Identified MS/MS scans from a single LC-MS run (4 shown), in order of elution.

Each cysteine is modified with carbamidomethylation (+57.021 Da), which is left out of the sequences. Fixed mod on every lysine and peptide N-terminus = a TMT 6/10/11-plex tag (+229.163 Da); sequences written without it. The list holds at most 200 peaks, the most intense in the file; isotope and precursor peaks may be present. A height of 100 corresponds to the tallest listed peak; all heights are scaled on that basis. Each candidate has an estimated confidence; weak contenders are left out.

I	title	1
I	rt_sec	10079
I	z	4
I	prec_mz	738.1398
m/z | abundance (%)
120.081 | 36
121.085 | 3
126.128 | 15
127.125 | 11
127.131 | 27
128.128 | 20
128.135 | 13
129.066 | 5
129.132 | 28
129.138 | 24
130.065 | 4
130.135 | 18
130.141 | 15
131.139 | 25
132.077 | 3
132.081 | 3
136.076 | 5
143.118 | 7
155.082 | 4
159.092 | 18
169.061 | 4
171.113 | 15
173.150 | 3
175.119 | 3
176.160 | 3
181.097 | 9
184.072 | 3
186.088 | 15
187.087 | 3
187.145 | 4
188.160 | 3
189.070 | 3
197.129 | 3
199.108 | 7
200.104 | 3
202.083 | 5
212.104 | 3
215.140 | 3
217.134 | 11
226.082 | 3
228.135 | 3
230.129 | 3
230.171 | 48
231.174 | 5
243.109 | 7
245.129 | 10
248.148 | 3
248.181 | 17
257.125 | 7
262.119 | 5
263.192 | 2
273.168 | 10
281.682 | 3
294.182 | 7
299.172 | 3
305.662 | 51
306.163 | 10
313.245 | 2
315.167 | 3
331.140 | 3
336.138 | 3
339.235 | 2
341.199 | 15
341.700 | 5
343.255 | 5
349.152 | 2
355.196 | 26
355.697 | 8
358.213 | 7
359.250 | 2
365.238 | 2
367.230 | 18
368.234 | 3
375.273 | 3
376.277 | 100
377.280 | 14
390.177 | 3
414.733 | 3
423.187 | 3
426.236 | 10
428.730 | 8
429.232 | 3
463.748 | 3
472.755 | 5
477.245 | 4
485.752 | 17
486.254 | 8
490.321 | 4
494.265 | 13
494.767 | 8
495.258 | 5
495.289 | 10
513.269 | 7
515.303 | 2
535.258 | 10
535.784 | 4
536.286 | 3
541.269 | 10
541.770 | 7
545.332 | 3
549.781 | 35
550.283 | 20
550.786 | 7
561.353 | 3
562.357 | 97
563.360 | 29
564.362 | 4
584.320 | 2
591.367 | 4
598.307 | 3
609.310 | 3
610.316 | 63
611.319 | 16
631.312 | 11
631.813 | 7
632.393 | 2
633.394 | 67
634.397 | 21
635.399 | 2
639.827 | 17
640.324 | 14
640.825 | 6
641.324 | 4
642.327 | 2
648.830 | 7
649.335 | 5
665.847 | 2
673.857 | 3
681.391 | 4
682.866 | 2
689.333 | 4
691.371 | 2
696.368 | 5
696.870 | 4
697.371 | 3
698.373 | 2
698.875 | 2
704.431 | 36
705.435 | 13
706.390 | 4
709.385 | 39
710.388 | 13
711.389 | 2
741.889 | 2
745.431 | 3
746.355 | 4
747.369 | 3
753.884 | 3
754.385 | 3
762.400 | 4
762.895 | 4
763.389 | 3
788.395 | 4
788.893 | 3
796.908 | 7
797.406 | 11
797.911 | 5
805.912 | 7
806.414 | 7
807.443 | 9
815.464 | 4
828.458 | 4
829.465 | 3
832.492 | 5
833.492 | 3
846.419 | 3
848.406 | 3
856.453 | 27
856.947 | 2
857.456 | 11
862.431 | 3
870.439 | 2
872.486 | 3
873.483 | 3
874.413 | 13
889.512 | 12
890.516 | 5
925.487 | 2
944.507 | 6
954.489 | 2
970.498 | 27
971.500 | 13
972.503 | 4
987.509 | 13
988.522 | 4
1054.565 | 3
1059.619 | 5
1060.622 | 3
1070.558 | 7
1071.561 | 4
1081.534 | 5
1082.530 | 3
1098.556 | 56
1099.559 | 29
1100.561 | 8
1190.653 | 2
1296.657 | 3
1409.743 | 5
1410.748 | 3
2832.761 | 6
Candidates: {"HQDVFNQPTLNSFMGLGQAAWK as its M+2 isotope": 0.99}
Explained peaks:
  376.277 y1
  562.357 y2
  633.394 y3
  610.316 b3
  1098.556 b7
  305.662 b3 2+
  230.171 whole tag
  709.385 b4
  120.081 Imm-F
  704.431 y4
  549.781 b7 2+
  1099.559 b7 M+1
  563.360 y2 M+1
  129.132 tag reporter
  127.131 tag reporter
  856.453 b5
  970.498 b6
  355.196 b4 2+
  131.139 tag reporter
  129.138 tag reporter
  634.397 y3 M+1
  550.283 b7 2+ M+1
  128.128 tag reporter
  130.135 tag reporter
  367.230 b1
  159.092 Imm-W
  485.752 b6 2+
  639.827 b9-H2O 2+
  611.319 b3 M+1
  130.141 tag reporter
  126.128 tag reporter
  171.113 internal GL
  186.088 internal GQ
  377.280 y1 M+1
  640.324 b9-H2O 2+ M+1
  705.435 y4 M+1
  971.500 b6 M+1
  128.135 tag reporter
  710.388 b4 M+1
  889.512 y6
  127.125 tag reporter
  857.456 b5 M+1
  797.406 b12-NH3 2+
  273.168 y2-NH3 2+
  426.236 internal PTLN
  306.163 b3 2+ M+1
  541.269 b7-NH3 2+
  495.289 b2
  181.097 internal PT-H2O
  355.697 b4 2+ M+1
  486.254 b6 2+ M+1
  1100.561 b7 M+2
  428.730 b5 2+
  796.908 b12-H2O 2+
  648.830 b9 2+
  805.912 b12 2+
  806.414 b12 2+ M+1
  541.770 b7-NH3 2+ M+1
  199.108 internal PT
  513.269 internal PTLNS
  1070.558 a7
  243.109 internal NQ
  257.125 internal GQA
  143.118 internal GL-CO
  550.786 b7 2+ M+2
  640.825 b9-H2O 2+ M+2
  890.516 y6 M+1
  262.119 internal FN
  1081.534 b7-NH3
  832.492 y5
  797.911 b12-NH3 2+ M+1
  649.335 b9 2+ M+1
  696.368 b10-H2O 2+
  1059.619 y8
  202.083 internal NS
  231.174 whole tag M+1
  1409.743 b10
  972.503 b6 M+2
  828.458 a5
  696.870 b10-H2O 2+ M+1
  815.464 y5-NH3
  762.895 b11 2+ M+1
  187.145 internal TL-CO
  564.362 y2 M+2
  1071.561 a7 M+1
  762.400 b11 2+
  641.324 b9-H2O 2+ M+3
  681.391 a4
  873.483 y6-NH3 M+1
  1082.530 b7-NH3 M+1
  598.307 b8 2+
  429.232 b5 2+ M+1
  331.140 internal NSF-H2O
  1060.622 y8 M+1
  299.172 internal LGQ
  228.135 internal LN
  753.884 b11-NH3 2+
  368.234 b1 M+1
  1296.657 b9
  545.332 y2-NH3
  697.371 b10-H2O 2+ M+2
  315.167 internal LNS
  833.492 y5 M+1
  197.129 internal TL-H2O
  248.148 b2 2+
  872.486 y6-NH3
  1410.748 b10 M+1
  215.140 internal TL
  184.072 internal NS-H2O
  189.070 internal MG
  121.085 Imm-F M+1
  281.682 y2 2+
  754.385 b11-NH3 2+ M+1
  390.177 internal FNQ
  829.465 a5 M+1
  200.104 internal QA
  336.138 internal FMG
  870.439 b13-H2O 2+
  339.235 a1
  349.152 internal NSF
  635.399 y3 M+2
  1190.653 y9
  711.389 b4 M+2
  359.250 y1-NH3
  691.371 b4-H2O

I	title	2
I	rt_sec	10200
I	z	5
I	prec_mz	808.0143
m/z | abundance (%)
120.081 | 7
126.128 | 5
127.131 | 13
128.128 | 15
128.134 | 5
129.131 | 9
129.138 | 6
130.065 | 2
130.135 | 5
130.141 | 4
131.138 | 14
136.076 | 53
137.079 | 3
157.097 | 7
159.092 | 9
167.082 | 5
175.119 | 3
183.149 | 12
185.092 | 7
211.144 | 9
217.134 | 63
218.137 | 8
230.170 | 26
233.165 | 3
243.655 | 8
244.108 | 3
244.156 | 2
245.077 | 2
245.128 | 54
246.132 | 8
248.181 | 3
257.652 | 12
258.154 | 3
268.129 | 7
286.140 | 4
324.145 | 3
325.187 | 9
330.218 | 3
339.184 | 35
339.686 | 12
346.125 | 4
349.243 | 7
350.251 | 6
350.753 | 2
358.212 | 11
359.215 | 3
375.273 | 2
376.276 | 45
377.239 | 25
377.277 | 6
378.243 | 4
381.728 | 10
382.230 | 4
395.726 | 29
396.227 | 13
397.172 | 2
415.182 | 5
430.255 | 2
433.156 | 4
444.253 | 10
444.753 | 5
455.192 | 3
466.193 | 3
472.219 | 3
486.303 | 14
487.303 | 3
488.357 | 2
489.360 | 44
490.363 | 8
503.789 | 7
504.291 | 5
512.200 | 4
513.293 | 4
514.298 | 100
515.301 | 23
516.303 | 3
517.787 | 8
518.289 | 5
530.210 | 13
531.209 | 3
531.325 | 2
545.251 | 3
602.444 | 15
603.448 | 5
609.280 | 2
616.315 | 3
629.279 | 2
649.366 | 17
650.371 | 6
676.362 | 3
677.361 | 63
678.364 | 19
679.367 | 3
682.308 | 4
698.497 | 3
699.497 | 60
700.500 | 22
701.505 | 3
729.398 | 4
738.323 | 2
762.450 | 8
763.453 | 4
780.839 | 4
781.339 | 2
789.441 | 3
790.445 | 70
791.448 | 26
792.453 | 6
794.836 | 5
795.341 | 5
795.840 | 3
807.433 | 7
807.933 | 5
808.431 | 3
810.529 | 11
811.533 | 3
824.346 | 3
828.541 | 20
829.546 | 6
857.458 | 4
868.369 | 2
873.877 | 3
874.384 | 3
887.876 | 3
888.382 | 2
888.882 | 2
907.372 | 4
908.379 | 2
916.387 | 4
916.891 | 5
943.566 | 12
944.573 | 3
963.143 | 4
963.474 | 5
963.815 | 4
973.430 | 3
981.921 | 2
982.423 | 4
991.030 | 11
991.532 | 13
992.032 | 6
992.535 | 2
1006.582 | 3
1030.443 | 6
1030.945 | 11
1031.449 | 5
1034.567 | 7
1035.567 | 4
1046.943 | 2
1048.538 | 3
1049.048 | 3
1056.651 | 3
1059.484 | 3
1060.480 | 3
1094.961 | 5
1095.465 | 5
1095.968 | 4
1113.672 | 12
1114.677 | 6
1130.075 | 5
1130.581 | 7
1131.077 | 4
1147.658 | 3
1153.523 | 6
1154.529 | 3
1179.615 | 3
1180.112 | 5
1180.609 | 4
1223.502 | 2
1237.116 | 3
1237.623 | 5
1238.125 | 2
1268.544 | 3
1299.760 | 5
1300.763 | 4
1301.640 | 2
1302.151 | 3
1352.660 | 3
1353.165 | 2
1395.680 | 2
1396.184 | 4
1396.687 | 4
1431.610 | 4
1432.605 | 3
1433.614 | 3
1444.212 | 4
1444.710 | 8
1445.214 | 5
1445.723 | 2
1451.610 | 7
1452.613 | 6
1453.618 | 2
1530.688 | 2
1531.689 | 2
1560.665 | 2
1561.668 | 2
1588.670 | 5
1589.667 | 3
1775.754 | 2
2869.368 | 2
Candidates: {"FHYLPFLPSTEDVYDCRVEHWGLDEPLLK as its M+2 isotope": 0.99}
Explained peaks:
  514.298 b2
  790.445 b4
  217.134 internal PF-CO
  677.361 b3
  699.497 y4
  245.128 internal PF
  136.076 Imm-Y
  376.276 y1
  489.360 y2
  339.184 b3 2+
  395.726 b4 2+
  230.170 whole tag
  791.448 b4 M+1
  377.239 b1
  515.301 b2 M+1
  700.500 y4 M+1
  828.541 y5
  678.364 b3 M+1
  649.366 a3
  602.444 y3
  128.128 tag reporter
  486.303 a2
  131.138 tag reporter
  530.210 internal PSTED
  991.532 y14 2+ M+1
  396.227 b4 2+ M+1
  127.131 tag reporter
  943.566 y6
  339.686 b3 2+ M+1
  1113.672 y8
  257.652 b2 2+
  183.149 internal LP-CO
  991.030 y14 2+
  810.529 y5-H2O
  358.212 internal LPF
  444.253 b5 2+
  159.092 Imm-W
  129.131 tag reporter
  211.144 internal LP
  517.787 b6 2+
  1444.710 y22 2+ M+1
  218.137 internal PF-CO M+1
  762.450 a4
  246.132 internal PF M+1
  490.363 y2 M+1
  120.081 Imm-F
  157.097 internal PS-CO
  268.129 internal PST-H2O
  1034.567 b6
  349.243 a1
  1130.581 y16 2+ M+1
  185.092 internal PS
  992.032 y14 2+ M+2
  377.277 y1 M+1
  829.546 y5 M+1
  650.371 a3 M+1
  129.138 tag reporter
  792.453 b4 M+2
  1114.677 y8 M+1
  350.251 y4 2+
  1180.112 y17 2+ M+1
  167.082 internal PS-H2O
  444.753 b5 2+ M+1
  415.182 internal PSTE
  1445.214 y22 2+ M+2
  126.128 tag reporter
  518.289 b6 2+ M+1
  1299.760 y9
  128.134 tag reporter
  130.135 tag reporter
  603.448 y3 M+1
  963.474 y22 3+ M+1
  1130.075 y16 2+
  1237.623 y18 2+ M+1
  963.815 y22 3+ M+2
  346.125 internal TED
  1180.609 y17 2+ M+2
  1035.567 b6 M+1
  963.143 y22 3+
  763.453 a4 M+1
  1444.212 y22 2+
  1396.687 y21 2+ M+2
  1131.077 y16 2+ M+2
  286.140 internal PST
  130.141 tag reporter
  433.156 internal STED
  1300.763 y9 M+1
  1396.184 y21 2+ M+1
  378.243 b1 M+1
  244.108 internal WG
  1302.151 y19 2+ M+1
  472.219 internal WGLD
  545.251 internal CRVE
  944.573 y6 M+1
  811.533 y5-H2O M+1
  258.154 b2 2+ M+1
  679.367 b3 M+2
  1179.615 y17 2+
  701.505 y4 M+2
  1049.048 y15 2+ M+1
  1237.116 y18 2+
  1147.658 b7
  137.079 Imm-Y M+1
  487.303 a2 M+1
  324.145 internal HW
  359.215 internal LPF M+1
  531.209 internal PSTED M+1
  1048.538 y15 2+
  516.303 b2 M+2
  1056.651 y7
  245.077 internal ED
  350.753 y4 2+ M+1
  1238.125 y18 2+ M+2
  629.279 internal PSTEDV
  1395.680 y21 2+
  1445.723 y22 2+ M+3
  992.535 y14 2+ M+3
  1301.640 y19 2+

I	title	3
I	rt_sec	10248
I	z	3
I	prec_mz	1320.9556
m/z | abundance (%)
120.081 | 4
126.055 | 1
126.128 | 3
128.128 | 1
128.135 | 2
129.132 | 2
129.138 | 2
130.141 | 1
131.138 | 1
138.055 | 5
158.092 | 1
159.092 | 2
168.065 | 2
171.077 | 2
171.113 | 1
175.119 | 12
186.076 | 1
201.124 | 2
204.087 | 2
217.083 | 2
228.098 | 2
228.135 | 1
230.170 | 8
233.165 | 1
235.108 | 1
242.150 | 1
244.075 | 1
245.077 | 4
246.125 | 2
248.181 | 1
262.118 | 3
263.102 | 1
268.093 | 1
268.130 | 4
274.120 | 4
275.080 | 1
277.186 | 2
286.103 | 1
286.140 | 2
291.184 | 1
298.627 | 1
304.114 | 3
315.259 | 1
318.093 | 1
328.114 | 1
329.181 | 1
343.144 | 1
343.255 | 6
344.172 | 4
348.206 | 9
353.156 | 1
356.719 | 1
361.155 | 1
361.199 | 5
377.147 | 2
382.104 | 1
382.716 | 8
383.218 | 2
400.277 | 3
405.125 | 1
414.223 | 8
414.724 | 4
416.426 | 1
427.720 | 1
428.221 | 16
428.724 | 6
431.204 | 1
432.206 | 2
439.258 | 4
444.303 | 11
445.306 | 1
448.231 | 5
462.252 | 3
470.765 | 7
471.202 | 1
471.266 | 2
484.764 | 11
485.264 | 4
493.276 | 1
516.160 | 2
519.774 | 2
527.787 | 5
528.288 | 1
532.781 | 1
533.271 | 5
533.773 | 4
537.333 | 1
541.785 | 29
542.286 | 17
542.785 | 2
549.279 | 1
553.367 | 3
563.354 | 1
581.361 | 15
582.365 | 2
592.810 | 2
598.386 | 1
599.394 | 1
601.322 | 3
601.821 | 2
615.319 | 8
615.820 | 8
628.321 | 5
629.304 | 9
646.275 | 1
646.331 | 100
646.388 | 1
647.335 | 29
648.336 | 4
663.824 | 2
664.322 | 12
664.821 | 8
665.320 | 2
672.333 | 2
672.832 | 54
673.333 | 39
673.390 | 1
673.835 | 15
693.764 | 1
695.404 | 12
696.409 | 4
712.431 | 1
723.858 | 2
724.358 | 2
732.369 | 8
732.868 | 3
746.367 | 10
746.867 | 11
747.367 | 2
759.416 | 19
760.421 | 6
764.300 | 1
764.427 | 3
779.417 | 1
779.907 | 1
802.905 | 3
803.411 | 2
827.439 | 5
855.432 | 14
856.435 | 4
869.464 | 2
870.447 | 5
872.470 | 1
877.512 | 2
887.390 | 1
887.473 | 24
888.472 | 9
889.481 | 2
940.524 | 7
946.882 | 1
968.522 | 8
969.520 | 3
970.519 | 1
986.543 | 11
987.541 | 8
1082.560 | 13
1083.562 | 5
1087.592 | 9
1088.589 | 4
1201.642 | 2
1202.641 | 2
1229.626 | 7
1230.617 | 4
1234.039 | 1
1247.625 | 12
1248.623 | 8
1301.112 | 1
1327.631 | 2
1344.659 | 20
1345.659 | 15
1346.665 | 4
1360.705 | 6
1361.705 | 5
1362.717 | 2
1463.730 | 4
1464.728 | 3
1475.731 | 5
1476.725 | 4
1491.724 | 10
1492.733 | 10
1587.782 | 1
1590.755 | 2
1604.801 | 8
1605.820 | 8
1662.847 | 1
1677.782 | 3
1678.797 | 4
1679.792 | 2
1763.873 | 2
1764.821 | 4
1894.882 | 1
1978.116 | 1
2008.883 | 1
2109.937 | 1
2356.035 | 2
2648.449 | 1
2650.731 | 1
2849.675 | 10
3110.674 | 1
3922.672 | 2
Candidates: {"LTHNCLNFDFIGTSTDESSDDLCTVQIPTSWR as its M+2 isotope": 0.99}
Explained peaks:
  646.331 y5
  672.832 b9 2+
  673.333 b9 2+ M+1
  647.335 y5 M+1
  541.785 b7 2+
  887.473 y7
  1344.659 b9
  759.416 y6
  542.286 b7 2+ M+1
  428.221 b5 2+
  581.361 b3
  1345.659 b9 M+1
  673.835 b9 2+ M+2
  855.432 b5
  1082.560 b7
  664.322 b9-NH3 2+
  175.119 y1
  1247.625 y10
  695.404 b4
  444.303 b2
  484.764 b6 2+
  986.543 y8
  746.867 b10 2+ M+1
  746.367 b10 2+
  1491.724 b10
  1492.733 b10 M+1
  888.472 y7 M+1
  348.206 b4 2+
  1087.592 y9
  629.304 y5-NH3
  1604.801 b11
  968.522 b6
  664.821 b9-NH3 2+ M+1
  230.170 whole tag
  615.319 b8 2+
  615.820 b8 2+ M+1
  987.541 y8 M+1
  1248.623 y10 M+1
  1229.626 b8
  940.524 a6
  343.255 b1
  760.421 y6 M+1
  428.724 b5 2+ M+1
  1360.705 y11
  1361.705 y11 M+1
  448.231 y3
  533.271 b7-NH3 2+
  827.439 a5
  1083.562 b7 M+1
  1475.731 y12
  628.321 y5-H2O
  361.199 y2
  870.447 y7-NH3
  344.172 y2-NH3
  120.081 Imm-F
  1088.589 y9 M+1
  1346.665 b9 M+2
  856.435 b5 M+1
  1476.725 y12 M+1
  1764.821 y15
  648.336 y5 M+2
  1463.730 a10
  1678.797 y14 M+1
  485.264 b6 2+ M+1
  245.077 internal DE
  533.773 b7-NH3 2+ M+1
  268.130 internal PTS-H2O
  696.409 b4 M+1
  274.120 internal CL
  969.520 b6 M+1
  1464.728 a10 M+1
  304.114 internal STD
  126.128 tag reporter
  262.118 internal NF
  553.367 a3
  802.905 b11 2+
  1677.782 y14
  286.140 internal PTS
  889.481 y7 M+2
  665.320 b9-NH3 2+ M+2
  217.083 internal TD
  582.365 b3 M+1
  803.411 b11 2+ M+1
  542.785 b7 2+ M+2
  663.824 b9-H2O 2+
  1590.755 y13
  1327.631 b9-NH3
  1202.641 a8 M+1
  1201.642 a8
  377.147 internal NFD
  1362.717 y11 M+2
  869.464 y7-H2O
  159.092 Imm-W
  129.132 tag reporter
  747.367 b10 2+ M+2
  1679.792 y14 M+2
  128.135 tag reporter
  201.124 internal TV
  129.138 tag reporter
  2008.883 y17
  343.144 internal CTV-H2O
  1587.782 b11-NH3
  315.259 a1
  131.138 tag reporter
  353.156 internal THN
  158.092 y1-NH3
  228.135 internal LN
  263.102 internal FD
  318.093 internal SDD
  329.181 internal TVQ
  286.103 internal STD-H2O
  532.781 b7-H2O 2+
  2109.937 y18
  235.108 internal FD-CO
  130.141 tag reporter
  128.128 tag reporter
  361.155 internal CTV
  445.306 b2 M+1
  563.354 b3-H2O
  291.184 b3 2+
  549.279 y4
  1234.039 b20-NH3 2+
  970.519 b6 M+2
  405.125 internal SSDD
  431.204 y3-NH3
  275.080 internal NC
  242.150 internal QI
  171.113 internal IG

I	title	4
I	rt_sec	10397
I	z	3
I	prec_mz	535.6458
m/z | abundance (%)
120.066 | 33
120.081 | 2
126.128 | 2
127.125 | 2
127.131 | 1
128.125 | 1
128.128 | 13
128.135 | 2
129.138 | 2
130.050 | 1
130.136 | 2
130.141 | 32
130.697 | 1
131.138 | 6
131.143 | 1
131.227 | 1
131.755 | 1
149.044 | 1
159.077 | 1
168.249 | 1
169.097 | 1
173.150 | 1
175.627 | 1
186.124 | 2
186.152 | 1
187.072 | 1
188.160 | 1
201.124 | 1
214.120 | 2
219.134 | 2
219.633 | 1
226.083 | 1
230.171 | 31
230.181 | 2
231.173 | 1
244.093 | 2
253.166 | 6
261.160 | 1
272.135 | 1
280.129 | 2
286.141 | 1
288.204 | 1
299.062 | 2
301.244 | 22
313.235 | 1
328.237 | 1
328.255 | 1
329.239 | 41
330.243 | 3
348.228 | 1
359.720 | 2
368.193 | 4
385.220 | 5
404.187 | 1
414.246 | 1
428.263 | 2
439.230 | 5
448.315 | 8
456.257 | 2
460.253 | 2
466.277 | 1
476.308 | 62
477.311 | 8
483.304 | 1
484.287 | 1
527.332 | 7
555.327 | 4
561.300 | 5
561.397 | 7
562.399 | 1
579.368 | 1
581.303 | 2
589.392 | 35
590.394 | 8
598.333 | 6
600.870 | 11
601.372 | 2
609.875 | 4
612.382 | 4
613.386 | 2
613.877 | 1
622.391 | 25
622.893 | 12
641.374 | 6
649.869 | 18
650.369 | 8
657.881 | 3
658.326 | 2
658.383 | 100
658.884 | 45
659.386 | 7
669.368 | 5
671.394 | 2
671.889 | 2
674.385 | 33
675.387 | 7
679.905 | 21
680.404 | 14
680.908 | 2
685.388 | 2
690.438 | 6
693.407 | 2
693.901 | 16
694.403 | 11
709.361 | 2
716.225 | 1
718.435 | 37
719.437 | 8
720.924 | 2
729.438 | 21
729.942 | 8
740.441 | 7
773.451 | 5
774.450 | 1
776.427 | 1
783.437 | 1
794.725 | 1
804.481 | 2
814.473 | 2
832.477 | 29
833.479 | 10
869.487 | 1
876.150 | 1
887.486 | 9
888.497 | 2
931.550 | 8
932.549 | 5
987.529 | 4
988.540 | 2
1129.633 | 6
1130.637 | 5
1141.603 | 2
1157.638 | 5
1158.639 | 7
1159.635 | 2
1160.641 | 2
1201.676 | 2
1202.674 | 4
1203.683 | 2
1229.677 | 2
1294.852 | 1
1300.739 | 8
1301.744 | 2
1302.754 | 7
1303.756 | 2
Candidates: {"VFLENVIRDAVT": 0.99}
Explained peaks:
  658.383 b9 2+
  476.308 b2
  658.884 b9 2+ M+1
  329.239 b1
  718.435 b4
  589.392 b3
  674.385 y6
  120.066 y1
  130.141 tag reporter
  230.171 whole tag
  832.477 b5
  301.244 a1
  649.869 b9-NH3 2+
  693.901 b10 2+
  128.128 tag reporter
  600.870 b8 2+
  694.403 b10 2+ M+1
  833.479 b5 M+1
  477.311 b2 M+1
  931.550 b6
  448.315 a2
  590.394 b3 M+1
  719.437 b4 M+1
  650.369 b9-NH3 2+ M+1
  561.397 a3
  675.387 y6 M+1
  659.386 b9 2+ M+2
  131.138 tag reporter
  1129.633 y10
  690.438 a4
  561.300 y5
  1130.637 y10 M+1
  385.220 internal IRD
  773.451 y7
  932.549 b6 M+1
  330.243 b1 M+1
  127.125 tag reporter
  186.124 internal NV-CO
  601.372 b8 2+ M+1
  685.388 b10-NH3 2+
  214.120 internal NV
  120.081 Imm-F
  128.135 tag reporter
  126.128 tag reporter
  244.093 internal EN
  804.481 a5
  456.257 internal IRDA
  130.136 tag reporter
  129.138 tag reporter
  814.473 b5-H2O
  219.134 y2
  869.487 y8-H2O
  272.135 internal RD
  226.083 internal EN-H2O
  774.450 y7 M+1
  483.304 internal NVIR
  562.399 a3 M+1
  261.160 internal FL
  231.173 whole tag M+1
  484.287 internal VIRD
  187.072 internal DA
  127.131 tag reporter
  286.141 internal DAV
  128.125 tag reporter
  201.124 y2-H2O
  159.077 internal DA-CO
  131.143 tag reporter

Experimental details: Derived from Homo sapiens. Sample details: material: lung tissue; clinical group: never-smoker lung adenocarcinoma without EGFR or ALK alteration; extract: tryptic peptides, high-pH reversed-phase fraction, global proteome; fraction: 18. Protease: trypsin. Fragmentation was carried out by HCD, with Q Exactive as the instrument.